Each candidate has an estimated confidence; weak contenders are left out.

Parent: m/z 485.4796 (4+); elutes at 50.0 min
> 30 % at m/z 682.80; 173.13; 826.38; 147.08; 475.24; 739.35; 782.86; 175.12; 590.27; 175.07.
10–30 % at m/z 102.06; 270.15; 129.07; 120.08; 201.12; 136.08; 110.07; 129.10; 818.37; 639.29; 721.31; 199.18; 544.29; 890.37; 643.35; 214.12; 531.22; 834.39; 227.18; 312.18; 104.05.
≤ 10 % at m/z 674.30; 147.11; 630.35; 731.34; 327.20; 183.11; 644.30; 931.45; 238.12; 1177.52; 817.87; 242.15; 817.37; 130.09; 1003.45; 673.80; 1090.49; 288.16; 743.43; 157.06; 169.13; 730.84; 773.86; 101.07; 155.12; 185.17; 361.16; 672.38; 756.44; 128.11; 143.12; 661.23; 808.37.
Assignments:
- 175.12: y1
- 312.18: y2
- 475.24: y3
- 238.12: y3²⁺
- 590.27: y4
- 721.31: y5
- 361.16: y5²⁺
- 834.39: y6
- 639.29: y10²⁺
- 682.80: y11²⁺
- 739.35: y12²⁺
- 782.86: y13²⁺
- 826.38: y14²⁺
- 175.07: b2
- 288.16: b3
- 817.37: y6-NH3
- 673.80: y11-H2O²⁺
- 674.30: y11-NH3²⁺
- 773.86: y13-H2O²⁺
- 817.87: y14-NH3²⁺
- 157.06: b2-H2O
- 270.15: b3-H2O
- 147.08: a2
- 173.13: int. SI-CO
- 183.11: int. SI-H2O
- 201.12: int. SI
- 104.05: imm M
- 110.07: imm H
- 136.08: imm Y
Candidates:
- SSISSISGRDDLMDYHR, probability 0.99
Modifications: none | Precursor error: -0.4 ppm | Share of listed intensity explained: 68% | Cleavages seen: 12 of 16 | Source protein: Pleckstrin homology-like domain family B member 2 (PHLDB2, Q86SQ0) | Species: Homo sapiens

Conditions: The sample derives from Homo sapiens. The sample: material: bladder tissue; method: LC-MS/MS, Q Exactive HF. The protease here was trypsin. Method used for fragmentation: HCD.